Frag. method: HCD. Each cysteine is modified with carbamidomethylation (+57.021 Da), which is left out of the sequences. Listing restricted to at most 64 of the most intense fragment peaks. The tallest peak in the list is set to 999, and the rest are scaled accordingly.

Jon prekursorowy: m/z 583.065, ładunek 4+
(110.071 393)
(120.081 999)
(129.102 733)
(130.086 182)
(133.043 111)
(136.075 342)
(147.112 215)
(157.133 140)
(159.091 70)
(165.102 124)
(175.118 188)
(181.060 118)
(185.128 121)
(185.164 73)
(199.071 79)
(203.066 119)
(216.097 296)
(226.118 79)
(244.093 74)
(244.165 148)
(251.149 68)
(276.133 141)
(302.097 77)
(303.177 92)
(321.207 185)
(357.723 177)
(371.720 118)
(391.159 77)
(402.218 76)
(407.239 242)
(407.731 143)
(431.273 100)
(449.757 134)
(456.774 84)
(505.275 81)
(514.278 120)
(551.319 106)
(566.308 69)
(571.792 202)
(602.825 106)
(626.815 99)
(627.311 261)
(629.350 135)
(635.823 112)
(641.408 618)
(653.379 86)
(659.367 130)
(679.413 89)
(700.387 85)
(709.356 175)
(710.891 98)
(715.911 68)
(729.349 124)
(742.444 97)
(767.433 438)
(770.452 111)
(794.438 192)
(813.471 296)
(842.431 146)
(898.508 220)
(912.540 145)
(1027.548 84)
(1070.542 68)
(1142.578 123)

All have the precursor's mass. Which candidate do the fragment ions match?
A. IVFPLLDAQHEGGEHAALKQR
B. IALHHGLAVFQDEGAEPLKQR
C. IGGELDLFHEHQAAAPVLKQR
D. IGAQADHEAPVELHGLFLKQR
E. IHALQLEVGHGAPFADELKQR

B - IALHHGLAVFQDEGAEPLKQR. Matching b and y ions: 4 for A, 21 for B, 3 for C, 3 for D and 4 for E.

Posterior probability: 99%
Labelled peaks: immonium F 120.081; y5 641.408; immonium H 110.071; b8 813.471; int(QD-CO) 216.097; y11-NH3^2 627.311; b8^2 407.239; y8 898.508; y10^2 571.792; y1 175.118; y5^2 321.207; y12^2 709.356; y15-NH3^2 842.431; b9 912.540; int(FQ) 276.133; a2 157.133; b6 629.350; y8^2 449.757; y10 1142.578; b2 185.128; y9^2 514.278; b7^2 371.720; y11^2 635.823; y6 770.452; y3 431.273; y11-H2O^2 626.815; y2 303.177; y9 1027.548; b9^2 456.774; y9-H2O^2 505.275; int(DEG) 302.097; int(FQD) 391.159; int(QD) 244.093; int(LH) 251.149